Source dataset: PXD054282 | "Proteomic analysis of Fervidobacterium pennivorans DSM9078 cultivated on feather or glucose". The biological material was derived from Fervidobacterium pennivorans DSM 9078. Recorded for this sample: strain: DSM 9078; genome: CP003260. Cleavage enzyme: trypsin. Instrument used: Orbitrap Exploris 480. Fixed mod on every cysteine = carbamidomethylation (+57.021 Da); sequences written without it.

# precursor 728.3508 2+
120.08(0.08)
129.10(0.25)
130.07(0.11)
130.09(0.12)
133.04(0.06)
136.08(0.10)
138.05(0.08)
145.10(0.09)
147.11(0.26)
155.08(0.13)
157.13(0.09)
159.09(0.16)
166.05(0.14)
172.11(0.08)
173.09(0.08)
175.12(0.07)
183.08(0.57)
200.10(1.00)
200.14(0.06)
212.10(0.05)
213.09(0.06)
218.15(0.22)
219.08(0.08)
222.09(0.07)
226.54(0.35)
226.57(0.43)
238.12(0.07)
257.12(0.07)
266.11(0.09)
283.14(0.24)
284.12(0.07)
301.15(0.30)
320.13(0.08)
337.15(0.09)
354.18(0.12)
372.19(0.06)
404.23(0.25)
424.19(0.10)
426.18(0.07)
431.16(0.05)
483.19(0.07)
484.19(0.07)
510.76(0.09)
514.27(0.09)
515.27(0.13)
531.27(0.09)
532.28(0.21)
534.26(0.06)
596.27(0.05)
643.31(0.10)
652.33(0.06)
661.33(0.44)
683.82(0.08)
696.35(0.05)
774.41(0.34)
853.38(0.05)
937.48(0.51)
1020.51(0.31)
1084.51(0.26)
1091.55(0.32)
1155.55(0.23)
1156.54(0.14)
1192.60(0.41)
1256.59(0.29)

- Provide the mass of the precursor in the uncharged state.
  Using (m/z − 1.00728) × 2, the mass is 1454.687 Da.

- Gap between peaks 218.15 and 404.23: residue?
  The spacing of 186.08 matches tryptophan (W), whose residue mass is 186.08.

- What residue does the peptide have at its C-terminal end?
  K, that is, lysine.

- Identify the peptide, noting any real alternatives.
  AQTAM(+15.99)YIEQWAK (confidence 0.99)

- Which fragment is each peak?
  200.10: b2
183.08: b2-NH3
937.48: y7
661.33: y5
1192.60: y10-CH4SO
774.41: y6
1091.55: y9-CH4SO
1020.51: y8-CH4SO
301.15: b3
1256.59: y10
1084.51: y8
147.11: y1
129.10: y1-H2O
404.23: y3
283.14: b3-H2O
1155.55: y9
218.15: y2
532.28: y4
159.09: imm W
155.08: int. TA-H2O
354.18: b4-H2O
130.09: y1-NH3
424.19: int. M(+15.99)YI
643.31: y5-H2O
136.08: imm Y
145.10: int. TA-CO
514.27: y4-H2O
320.13: int. TAM(+15.99)
172.11: a2
219.08: int. AM(+15.99)
683.82: y11-H2O++
173.09: int. TA
483.19: int. TAM(+15.99)Y
284.12: b3-NH3
200.14: y2-H2O
372.19: b4
534.26: int. YIEQ
696.35: prec-CH4SO++

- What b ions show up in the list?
  b2, b3 and b4.